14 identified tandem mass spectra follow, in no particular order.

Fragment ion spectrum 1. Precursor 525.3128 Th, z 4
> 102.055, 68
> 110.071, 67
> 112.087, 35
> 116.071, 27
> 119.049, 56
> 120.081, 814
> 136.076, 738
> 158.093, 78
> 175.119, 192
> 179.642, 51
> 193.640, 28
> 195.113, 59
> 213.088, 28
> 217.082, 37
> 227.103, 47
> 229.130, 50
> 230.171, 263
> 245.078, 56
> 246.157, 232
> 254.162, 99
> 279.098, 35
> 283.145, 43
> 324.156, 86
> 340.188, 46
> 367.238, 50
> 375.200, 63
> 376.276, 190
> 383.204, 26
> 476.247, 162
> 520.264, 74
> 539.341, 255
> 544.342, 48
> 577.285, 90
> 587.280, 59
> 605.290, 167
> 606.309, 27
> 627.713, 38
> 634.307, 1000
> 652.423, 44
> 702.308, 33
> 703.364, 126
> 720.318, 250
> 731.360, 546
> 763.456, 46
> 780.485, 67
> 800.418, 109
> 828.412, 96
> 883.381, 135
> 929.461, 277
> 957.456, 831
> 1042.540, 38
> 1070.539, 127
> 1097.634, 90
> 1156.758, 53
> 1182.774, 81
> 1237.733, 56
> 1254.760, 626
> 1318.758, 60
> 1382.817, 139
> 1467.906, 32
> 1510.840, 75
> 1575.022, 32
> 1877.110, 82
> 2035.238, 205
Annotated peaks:
102.055	imm E
112.087	imm R-NH3
136.076	imm Y
193.640	b1++
230.171	whole tag
376.276	y1+
539.341	y2+
652.423	y3+
763.456	y4-NH3+
780.485	y4+
1254.760	b7-CH4SO+
1318.758	b7+
1382.817	b8-CH4SO+
Assignment: [TMT6plex]-RM[Oxidation]ELK[TMT6plex]ADQLYK[TMT6plex]
Conf.: strong, 90%
Could also be: none found

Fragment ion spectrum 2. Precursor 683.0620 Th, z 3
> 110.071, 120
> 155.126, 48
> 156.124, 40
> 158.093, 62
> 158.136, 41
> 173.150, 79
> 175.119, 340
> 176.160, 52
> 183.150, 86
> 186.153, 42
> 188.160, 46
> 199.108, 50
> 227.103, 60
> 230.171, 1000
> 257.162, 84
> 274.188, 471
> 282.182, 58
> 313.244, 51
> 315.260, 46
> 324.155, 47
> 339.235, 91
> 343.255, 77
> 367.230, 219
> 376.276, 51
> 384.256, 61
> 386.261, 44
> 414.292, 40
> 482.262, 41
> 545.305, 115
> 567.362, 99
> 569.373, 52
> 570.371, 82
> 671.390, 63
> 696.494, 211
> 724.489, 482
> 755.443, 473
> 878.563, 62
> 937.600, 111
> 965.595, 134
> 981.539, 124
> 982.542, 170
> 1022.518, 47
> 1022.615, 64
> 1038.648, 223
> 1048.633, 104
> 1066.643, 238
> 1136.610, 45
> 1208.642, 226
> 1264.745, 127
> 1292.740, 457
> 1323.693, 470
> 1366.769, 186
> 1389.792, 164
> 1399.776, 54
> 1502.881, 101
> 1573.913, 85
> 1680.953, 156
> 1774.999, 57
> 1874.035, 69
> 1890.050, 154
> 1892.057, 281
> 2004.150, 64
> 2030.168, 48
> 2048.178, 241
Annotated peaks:
110.071	imm H
158.093	y1-NH3+
175.119	y1+
199.108	int. TP
227.103	int. PE
230.171	whole tag
257.162	y2-NH3+
274.188	y2+
282.182	int. PIA
324.155	int. PEP
339.235	a1+
367.230	b1+
482.262	int. PIAAE
545.305	y5+
696.494	a2+
724.489	b2+
755.443	y7+
878.563	b4+
937.600	a5+
965.595	b5+
981.539	y9+
1038.648	a6+
1048.633	b6-H2O+
1066.643	b6+
1264.745	a8+
1292.740	b8+
1323.693	y13+
1389.792	b9+
1502.881	b10+
1573.913	b11+
1680.953	y14+
Assignment: [TMT6plex]-HK[TMT6plex]PGSTPEPIAAEVR
Conf.: very strong, 99%
Could also be: none found

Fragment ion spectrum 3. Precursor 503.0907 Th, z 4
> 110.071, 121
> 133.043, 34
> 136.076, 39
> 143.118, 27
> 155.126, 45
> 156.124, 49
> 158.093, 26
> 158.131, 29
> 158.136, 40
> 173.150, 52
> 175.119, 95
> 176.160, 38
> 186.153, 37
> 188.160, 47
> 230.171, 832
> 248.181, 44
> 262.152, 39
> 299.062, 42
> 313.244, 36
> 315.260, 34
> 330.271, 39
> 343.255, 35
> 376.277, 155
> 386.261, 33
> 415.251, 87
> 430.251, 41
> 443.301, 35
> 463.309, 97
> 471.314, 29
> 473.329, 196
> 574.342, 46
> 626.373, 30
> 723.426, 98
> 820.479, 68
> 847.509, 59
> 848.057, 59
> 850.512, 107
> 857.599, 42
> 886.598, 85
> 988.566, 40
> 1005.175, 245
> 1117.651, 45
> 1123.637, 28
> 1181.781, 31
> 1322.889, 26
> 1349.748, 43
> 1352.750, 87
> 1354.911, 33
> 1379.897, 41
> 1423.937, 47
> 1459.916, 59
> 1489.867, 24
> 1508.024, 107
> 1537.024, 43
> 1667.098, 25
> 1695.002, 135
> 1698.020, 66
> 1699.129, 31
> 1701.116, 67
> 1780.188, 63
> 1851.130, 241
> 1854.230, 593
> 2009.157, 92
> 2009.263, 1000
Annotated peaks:
110.071	imm H
230.171	whole tag
315.260	a1+
343.255	b1+
376.277	y1+
471.314	b2+
473.329	y2+
1005.175	p++
1181.781	y6+
1322.889	b5+
1423.937	b6+
1537.024	b7+
1667.098	y8+
Assignment: [TMT6plex]-IQK[TMT6plex]HK[TMT6plex]TLPK[TMT6plex]
Conf.: strong, 90%
Could also be: none found

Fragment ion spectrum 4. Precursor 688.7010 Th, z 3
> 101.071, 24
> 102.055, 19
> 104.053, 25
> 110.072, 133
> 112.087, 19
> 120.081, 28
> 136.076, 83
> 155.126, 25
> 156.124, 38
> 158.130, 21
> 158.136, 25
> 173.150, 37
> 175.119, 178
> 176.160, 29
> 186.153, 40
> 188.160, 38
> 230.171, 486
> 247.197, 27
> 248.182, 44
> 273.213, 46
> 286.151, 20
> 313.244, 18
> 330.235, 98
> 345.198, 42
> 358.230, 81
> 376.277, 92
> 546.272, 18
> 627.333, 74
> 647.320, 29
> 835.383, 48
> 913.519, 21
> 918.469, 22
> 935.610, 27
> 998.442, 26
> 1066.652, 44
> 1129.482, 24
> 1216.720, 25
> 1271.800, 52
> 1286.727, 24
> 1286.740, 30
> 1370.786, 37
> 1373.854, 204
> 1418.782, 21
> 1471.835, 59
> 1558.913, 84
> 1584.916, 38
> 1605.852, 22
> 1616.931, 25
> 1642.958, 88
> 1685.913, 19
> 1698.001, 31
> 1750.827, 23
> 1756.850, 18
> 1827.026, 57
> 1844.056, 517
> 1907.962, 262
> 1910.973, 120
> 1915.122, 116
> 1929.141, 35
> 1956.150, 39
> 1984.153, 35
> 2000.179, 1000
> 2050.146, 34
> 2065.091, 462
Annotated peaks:
104.053	imm M
136.076	imm Y
230.171	whole tag
345.198	b1+
376.277	y1+
546.272	b3+
647.320	b4+
835.383	b6+
935.610	y4+
998.442	b7+
1066.652	y5+
1129.482	b8+
1286.740	y7+
1605.852	y10+
Assignment: [TMT6plex]-DNSTMGYMMAK[TMT6plex]K[TMT6plex]
Conf.: strong, 90%
Could also be: none found

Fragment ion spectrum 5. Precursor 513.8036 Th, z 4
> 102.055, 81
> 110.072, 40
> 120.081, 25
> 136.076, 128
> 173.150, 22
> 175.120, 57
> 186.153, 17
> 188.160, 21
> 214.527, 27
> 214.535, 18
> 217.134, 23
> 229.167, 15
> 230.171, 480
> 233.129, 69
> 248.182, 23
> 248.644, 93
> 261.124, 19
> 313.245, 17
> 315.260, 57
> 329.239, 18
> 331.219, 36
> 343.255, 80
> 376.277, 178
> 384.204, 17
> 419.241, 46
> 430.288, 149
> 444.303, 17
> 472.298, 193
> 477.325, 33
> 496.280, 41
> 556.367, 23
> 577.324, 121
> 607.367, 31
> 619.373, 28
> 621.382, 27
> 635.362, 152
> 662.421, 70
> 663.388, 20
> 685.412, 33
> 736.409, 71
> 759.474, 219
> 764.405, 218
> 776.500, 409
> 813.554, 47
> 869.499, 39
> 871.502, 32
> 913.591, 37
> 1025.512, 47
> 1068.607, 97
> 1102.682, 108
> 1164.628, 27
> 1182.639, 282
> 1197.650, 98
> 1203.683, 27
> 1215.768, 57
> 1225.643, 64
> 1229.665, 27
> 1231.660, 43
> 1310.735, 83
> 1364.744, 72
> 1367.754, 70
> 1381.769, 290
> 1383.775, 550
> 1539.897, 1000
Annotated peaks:
136.076	imm Y
175.120	y1+
230.171	whole tag
331.219	b1+
430.288	b2+
577.324	b3+
813.554	y5+
1102.682	y8+
1215.768	y9+
Assignment: [TMT6plex]-TVM[Oxidation]PYISTTPAK[TMT6plex]LR
Conf.: strong, 90%
Could also be: none found

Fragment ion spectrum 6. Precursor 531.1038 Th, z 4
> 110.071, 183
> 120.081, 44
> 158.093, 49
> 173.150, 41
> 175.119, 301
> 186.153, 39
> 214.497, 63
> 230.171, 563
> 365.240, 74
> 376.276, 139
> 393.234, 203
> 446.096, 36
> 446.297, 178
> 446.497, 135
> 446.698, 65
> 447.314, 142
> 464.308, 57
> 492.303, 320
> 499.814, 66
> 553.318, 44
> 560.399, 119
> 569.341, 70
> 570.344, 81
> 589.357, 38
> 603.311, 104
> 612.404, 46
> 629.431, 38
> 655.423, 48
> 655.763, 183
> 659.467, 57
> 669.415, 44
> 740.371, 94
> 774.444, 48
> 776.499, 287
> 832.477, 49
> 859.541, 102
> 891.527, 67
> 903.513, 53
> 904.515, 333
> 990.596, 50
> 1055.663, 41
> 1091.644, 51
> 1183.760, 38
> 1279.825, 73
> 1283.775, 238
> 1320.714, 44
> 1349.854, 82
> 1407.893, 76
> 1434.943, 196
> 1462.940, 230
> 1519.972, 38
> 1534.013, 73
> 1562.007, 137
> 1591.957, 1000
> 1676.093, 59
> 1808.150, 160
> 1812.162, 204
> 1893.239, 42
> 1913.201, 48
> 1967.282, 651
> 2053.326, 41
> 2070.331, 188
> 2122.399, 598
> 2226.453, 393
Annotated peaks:
230.171	whole tag
365.240	a1+
376.276	y1+
393.234	b1+
447.314	y2+
560.399	y3+
659.467	y4+
1349.854	b6+
1434.943	a7+
1462.940	b7+
1534.013	a8+
1562.007	b8+
Assignment: [TMT6plex]-YK[TMT6plex]GQK[TMT6plex]GLVIAK[TMT6plex]
Conf.: strong, 90%
Could also be: none found

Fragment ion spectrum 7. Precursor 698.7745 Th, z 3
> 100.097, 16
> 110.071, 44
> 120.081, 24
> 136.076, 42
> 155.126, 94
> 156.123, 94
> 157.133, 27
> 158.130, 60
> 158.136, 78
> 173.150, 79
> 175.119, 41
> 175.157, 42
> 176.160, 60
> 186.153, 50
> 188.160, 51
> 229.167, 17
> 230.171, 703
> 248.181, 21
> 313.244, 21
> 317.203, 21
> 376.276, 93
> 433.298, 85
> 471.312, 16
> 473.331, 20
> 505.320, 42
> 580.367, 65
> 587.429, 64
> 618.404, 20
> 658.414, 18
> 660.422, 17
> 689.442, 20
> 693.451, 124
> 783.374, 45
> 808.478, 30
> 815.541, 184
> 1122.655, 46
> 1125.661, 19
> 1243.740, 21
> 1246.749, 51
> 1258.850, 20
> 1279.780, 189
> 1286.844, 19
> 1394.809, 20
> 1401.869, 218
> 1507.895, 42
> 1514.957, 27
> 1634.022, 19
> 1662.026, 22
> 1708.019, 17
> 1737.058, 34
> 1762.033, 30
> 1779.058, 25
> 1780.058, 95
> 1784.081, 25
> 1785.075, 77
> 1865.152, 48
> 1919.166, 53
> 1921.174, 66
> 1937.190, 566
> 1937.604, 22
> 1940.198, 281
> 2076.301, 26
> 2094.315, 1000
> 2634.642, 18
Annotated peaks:
120.081	imm F
230.171	whole tag
376.276	y1+
433.298	y2+
580.367	y3+
587.429	b1+
693.451	y4+
808.478	y5+
815.541	b3+
1258.850	a5+
1279.780	y7+
1286.844	b5+
1394.809	y8+
1401.869	b6+
1507.895	y9+
1514.957	b7+
1634.022	a8+
1662.026	b8+
2094.315	p+
Assignment: [TMT6plex]-K[TMT6plex]LDNK[TMT6plex]DLFGK[TMT6plex]
Conf.: very strong, 99%
Could also be: none found

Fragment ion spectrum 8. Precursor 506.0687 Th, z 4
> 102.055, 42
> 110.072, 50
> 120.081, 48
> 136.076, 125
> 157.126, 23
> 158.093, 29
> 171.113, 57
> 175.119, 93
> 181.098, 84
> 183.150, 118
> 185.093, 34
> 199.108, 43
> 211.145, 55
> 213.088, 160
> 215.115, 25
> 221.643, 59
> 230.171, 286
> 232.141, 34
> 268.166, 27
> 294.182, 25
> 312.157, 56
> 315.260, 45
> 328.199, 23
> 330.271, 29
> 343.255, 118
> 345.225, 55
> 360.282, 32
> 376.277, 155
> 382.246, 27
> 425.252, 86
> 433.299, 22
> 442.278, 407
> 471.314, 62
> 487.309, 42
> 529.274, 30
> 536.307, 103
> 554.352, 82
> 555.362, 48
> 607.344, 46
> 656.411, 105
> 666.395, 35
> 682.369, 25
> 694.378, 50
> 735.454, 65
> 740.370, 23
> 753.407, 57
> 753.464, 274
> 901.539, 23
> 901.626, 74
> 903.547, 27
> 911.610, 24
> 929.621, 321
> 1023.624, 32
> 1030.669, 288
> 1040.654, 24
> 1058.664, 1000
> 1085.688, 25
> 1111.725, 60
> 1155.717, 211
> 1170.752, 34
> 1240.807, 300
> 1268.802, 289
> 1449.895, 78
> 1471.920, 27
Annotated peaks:
102.055	imm E
158.093	y1-NH3+
171.113	int. LG
175.119	y1+
181.098	int. PT-H2O
183.150	int. PL-CO
199.108	int. PT
211.145	int. PL
215.115	y2-NH3+
221.643	y4++
230.171	whole tag
232.141	y2+
268.166	int. PLG
315.260	a1+
328.199	y3-NH3+
343.255	b1+
345.225	y3+
425.252	y4-NH3+
442.278	y4+
471.314	b2+
487.309	int. K[TMT6plex]E
554.352	b3-H2O+
555.362	y5+
656.411	y6+
735.454	y7-H2O+
753.464	y7+
901.626	a4+
911.610	b4-H2O+
929.621	b4+
1030.669	a5+
1040.654	b5-H2O+
1058.664	b5+
1155.717	b6+
1240.807	a7+
1268.802	b7+
1449.895	y11+
Assignment: [TMT6plex]-IQTK[TMT6plex]EPLPTLPLGR
Conf.: very strong, 99%
Could also be: none found

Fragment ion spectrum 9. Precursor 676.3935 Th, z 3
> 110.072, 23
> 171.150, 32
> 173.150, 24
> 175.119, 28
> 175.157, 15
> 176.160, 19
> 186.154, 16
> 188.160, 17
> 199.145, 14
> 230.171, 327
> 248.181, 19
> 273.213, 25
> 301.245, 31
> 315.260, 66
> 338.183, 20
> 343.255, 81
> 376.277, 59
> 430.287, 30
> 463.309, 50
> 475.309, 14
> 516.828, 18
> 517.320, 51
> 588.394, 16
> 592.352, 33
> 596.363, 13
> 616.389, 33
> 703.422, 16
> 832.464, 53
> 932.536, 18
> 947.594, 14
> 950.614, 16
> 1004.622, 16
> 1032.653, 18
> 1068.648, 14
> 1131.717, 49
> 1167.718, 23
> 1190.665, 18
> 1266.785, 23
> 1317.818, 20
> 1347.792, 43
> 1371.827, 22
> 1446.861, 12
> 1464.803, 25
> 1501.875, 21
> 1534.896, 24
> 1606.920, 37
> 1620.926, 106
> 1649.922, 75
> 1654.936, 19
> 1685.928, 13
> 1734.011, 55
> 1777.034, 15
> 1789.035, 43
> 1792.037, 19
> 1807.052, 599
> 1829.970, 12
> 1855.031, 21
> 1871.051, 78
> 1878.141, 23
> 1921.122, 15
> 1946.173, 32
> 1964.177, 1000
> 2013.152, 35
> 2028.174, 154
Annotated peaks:
230.171	whole tag
315.260	a1+
343.255	b1+
376.277	y1+
430.287	b2+
463.309	y2+
475.309	y4++
517.320	b3+
588.394	a4+
592.352	y3+
616.389	b4+
703.422	b5+
832.464	b6+
1032.653	y5-CH4SO+
1131.717	y6-CH4SO+
1347.792	y8-CH4SO+
1371.827	b9-CH4SO+
1446.861	y9-CH4SO+
1620.926	y11-CH4SO+
Assignment: [TMT6plex]-ISSVSEVM[Oxidation]K[TMT6plex]ESK[TMT6plex]
Conf.: strong, 90%
Could also be: none found

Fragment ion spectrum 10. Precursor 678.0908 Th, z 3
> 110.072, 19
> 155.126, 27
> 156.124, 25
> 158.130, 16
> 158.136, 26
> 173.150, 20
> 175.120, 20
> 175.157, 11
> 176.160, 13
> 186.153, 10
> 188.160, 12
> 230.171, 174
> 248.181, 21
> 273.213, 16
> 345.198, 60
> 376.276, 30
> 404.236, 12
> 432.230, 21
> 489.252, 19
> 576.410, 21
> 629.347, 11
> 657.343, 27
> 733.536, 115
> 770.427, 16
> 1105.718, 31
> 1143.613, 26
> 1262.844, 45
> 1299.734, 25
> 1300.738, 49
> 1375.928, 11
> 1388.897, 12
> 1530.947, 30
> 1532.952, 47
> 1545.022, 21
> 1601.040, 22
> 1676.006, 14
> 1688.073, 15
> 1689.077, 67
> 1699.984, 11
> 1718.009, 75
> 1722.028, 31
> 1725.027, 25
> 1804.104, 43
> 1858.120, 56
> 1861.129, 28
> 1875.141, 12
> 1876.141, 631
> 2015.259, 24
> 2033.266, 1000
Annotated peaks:
230.171	whole tag
345.198	b1+
376.276	y1+
404.236	a2+
432.230	b2+
489.252	b3+
629.347	a5+
657.343	b5+
733.536	y2+
770.427	b6+
1262.844	y5+
1299.734	b9+
1375.928	y6+
1601.040	y9+
1688.073	y10+
Assignment: [TMT6plex]-DSGPAIGK[TMT6plex]DK[TMT6plex]K[TMT6plex]
Conf.: strong, 90%
Could also be: none found

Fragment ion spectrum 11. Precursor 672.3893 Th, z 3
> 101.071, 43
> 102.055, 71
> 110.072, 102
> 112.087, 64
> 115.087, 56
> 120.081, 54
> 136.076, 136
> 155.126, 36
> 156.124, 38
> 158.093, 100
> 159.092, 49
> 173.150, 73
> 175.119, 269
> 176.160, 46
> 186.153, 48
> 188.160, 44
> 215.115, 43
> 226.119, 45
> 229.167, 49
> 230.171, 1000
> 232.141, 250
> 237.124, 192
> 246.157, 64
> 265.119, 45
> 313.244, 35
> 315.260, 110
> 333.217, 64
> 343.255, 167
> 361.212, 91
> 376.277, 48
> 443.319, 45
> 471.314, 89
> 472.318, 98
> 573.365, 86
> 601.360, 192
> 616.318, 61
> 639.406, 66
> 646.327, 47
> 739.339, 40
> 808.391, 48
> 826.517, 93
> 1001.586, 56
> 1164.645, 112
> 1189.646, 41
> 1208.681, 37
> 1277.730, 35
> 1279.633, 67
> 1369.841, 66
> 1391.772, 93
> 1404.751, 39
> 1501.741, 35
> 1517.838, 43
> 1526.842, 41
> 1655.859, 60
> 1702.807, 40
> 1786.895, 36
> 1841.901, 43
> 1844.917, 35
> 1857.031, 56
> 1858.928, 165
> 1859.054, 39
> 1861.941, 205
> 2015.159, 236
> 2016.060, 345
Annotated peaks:
102.055	imm E
112.087	imm R-NH3
120.081	imm F
158.093	y1-NH3+
175.119	y1+
230.171	whole tag
646.327	b4+
826.517	y4+
1189.646	b7+
1369.841	y7+
2015.159	p+
Assignment: [TMT6plex]-TAEDAK[TMT6plex]DFFK[TMT6plex]R
Conf.: strong, 90%
Could also be: none found

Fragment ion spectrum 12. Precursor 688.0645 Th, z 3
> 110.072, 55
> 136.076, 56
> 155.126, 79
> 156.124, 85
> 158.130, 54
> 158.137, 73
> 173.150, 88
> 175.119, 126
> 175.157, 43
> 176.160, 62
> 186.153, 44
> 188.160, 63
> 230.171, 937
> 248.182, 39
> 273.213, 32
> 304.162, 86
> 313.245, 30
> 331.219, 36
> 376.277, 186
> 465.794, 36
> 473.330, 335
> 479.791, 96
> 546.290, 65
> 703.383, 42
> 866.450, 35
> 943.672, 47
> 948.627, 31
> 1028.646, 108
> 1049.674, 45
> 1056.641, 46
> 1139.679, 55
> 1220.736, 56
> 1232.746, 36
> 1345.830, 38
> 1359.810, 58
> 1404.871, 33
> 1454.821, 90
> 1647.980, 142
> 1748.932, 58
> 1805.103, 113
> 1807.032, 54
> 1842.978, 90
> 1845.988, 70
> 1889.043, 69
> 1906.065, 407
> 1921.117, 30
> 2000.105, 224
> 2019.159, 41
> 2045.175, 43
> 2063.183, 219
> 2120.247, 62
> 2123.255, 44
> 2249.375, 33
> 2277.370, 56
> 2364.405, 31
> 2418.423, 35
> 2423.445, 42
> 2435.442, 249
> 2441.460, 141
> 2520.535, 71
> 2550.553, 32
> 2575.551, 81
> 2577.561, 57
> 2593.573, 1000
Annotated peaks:
136.076	imm Y
230.171	whole tag
376.277	y1+
703.383	b4+
866.450	b5+
948.627	y4+
1049.674	y5+
1359.810	y7+
Assignment: [Acetyl]-TDSK[TMT6plex]YFTTNK[TMT6plex]K[TMT6plex]
Conf.: strong, 90%
Could also be: none found

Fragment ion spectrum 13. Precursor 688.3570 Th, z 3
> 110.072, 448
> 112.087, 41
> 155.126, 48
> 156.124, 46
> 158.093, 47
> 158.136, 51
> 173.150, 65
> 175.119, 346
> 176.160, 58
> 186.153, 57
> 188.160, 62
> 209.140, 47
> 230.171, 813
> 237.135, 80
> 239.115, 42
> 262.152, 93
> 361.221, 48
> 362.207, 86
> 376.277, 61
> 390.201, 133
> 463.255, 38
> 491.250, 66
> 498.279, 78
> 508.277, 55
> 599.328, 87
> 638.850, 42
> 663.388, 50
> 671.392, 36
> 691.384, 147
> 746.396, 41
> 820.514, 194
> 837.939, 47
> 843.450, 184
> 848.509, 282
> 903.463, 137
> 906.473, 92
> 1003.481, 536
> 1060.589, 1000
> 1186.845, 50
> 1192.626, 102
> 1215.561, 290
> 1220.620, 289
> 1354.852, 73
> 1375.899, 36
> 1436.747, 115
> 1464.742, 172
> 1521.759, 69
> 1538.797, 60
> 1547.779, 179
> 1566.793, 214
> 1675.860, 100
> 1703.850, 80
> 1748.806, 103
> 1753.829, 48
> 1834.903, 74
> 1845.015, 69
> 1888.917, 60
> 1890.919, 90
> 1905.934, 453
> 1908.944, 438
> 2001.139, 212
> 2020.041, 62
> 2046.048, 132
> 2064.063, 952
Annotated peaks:
110.072	imm H
112.087	imm R-NH3
158.093	y1-NH3+
175.119	y1+
209.140	int. HV-CO
230.171	whole tag
237.135	int. HV
239.115	int. TH
262.152	y2+
361.221	y3+
362.207	a1+
390.201	b1+
463.255	a2+
491.250	b2+
498.279	y4+
599.328	y5+
671.392	int. TK[TMT6plex]PD
746.396	y6+
820.514	a3+
843.450	y7+
848.509	b3+
1003.481	y8+
1060.589	b5+
1192.626	a6+
1215.561	y10+
1220.620	b6+
1436.747	a8+
1464.742	b8+
1547.779	b9-H2O+
Assignment: [TMT6plex]-C[Carbamidomethyl]TK[TMT6plex]PDC[Carbamidomethyl]PFTHVSR
Conf.: very strong, 99%
Could also be: none found

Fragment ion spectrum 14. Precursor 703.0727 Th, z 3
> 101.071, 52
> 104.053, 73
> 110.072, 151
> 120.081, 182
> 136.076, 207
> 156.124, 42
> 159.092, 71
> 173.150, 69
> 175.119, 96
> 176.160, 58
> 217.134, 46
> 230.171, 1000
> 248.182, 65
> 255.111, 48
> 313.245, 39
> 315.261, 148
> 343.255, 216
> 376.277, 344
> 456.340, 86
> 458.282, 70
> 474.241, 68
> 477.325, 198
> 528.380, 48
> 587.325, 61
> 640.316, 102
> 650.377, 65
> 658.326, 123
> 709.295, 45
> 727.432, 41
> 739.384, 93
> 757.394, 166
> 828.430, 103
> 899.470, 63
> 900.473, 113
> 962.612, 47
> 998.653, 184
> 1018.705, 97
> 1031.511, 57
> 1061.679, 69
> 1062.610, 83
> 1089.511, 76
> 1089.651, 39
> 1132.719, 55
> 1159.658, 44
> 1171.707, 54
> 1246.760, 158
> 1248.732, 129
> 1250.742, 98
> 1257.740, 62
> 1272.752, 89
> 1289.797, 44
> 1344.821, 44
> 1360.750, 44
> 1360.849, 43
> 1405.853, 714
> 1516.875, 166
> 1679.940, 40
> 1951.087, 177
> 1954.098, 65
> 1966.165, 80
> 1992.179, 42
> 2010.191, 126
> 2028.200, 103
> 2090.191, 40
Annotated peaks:
230.171	whole tag
315.261	a1+
343.255	b1+
376.277	y1+
458.282	b2+
587.325	b3+
1018.705	y5+
1089.511	b7+
Assignment: [TMT6plex]-LDELC[Carbamidomethyl]NDIATK[TMT6plex]K[TMT6plex]
Conf.: strong, 90%
Could also be: none found

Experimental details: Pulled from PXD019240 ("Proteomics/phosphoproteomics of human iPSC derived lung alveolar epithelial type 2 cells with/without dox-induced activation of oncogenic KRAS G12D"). Sample source (organism): Homo sapiens. The protein sample was treated with trypsin for digestion. The instrument used was Q Exactive HF-X. Multiply charged fragments may be listed at their singly charged m/z, since the data were charge-deconvoluted.